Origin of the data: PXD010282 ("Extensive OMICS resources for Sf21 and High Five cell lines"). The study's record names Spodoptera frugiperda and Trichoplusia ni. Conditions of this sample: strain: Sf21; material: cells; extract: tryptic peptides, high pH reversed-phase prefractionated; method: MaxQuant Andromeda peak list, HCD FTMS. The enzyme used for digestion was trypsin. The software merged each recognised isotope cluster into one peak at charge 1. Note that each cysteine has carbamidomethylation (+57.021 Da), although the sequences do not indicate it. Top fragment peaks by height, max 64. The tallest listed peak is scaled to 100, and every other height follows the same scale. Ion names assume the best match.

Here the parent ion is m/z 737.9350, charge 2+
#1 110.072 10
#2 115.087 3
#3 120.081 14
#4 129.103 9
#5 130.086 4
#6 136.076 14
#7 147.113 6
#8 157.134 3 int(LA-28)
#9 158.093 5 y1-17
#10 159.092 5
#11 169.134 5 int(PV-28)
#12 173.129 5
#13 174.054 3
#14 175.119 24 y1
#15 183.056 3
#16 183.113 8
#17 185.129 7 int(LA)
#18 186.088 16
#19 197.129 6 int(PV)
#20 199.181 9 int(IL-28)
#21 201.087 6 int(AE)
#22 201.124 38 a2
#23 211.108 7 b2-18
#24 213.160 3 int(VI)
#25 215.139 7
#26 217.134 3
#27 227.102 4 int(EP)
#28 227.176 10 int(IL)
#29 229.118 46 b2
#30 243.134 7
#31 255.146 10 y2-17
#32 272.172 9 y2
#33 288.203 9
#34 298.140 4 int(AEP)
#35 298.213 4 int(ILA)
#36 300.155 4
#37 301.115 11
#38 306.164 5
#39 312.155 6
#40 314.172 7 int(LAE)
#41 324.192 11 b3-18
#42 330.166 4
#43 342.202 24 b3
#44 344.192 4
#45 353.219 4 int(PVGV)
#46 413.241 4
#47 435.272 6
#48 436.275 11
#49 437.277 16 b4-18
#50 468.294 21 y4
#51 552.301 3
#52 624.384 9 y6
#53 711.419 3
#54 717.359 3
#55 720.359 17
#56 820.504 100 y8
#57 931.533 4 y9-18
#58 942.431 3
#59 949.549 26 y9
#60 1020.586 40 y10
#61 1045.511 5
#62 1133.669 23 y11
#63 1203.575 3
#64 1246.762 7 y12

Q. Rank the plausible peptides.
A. EVILAEPVGVPVPR
Confidence in the match: very strong

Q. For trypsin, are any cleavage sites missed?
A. None present.

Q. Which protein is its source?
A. Uncharacterized protein LOC118273070 isoform X1 (LOC118273070, A0A9R0D9Y3, Spodoptera frugiperda), residues 68 to 81; the same sequence is also encoded elsewhere (other genes: 2).

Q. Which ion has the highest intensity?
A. At m/z 820.504 the ion is y8, which denotes the last 8 residues (PVGVPVPR), charge 1+.